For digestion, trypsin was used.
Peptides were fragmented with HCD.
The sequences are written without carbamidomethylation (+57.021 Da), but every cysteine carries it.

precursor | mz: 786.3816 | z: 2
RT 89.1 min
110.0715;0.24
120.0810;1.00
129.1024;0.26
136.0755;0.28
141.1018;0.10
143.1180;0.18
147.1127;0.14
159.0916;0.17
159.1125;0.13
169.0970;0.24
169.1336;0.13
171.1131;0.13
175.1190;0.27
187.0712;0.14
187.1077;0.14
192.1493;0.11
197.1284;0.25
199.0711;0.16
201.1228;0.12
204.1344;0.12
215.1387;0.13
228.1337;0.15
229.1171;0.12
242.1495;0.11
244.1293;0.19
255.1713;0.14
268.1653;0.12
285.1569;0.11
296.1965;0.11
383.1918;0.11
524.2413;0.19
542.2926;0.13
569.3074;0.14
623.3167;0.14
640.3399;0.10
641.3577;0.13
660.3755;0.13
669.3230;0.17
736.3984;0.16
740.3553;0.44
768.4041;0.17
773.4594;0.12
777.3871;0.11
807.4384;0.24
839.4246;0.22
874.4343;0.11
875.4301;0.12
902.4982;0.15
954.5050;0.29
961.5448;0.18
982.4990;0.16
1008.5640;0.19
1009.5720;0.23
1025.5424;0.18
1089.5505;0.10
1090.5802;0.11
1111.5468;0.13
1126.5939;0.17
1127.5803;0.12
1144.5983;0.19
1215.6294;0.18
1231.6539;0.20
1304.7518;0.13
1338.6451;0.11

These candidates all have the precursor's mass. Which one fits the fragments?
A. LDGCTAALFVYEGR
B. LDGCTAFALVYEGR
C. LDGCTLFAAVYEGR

Answer: B
Matched b and y ion counts: 7 for A, 9 for B and 7 for C.

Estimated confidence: very high, 99%
Identified fragments: {"120.0810": "immonium F", "136.0755": "immonium Y", "175.1190": "y1", "201.1228": "a2", "229.1171": "b2", "524.2413": "y4", "623.3167": "y5", "736.3984": "y6", "777.3871": "p-H2O 2+", "807.4384": "y7", "954.5050": "y8", "1025.5424": "y9", "1126.5939": "y10"}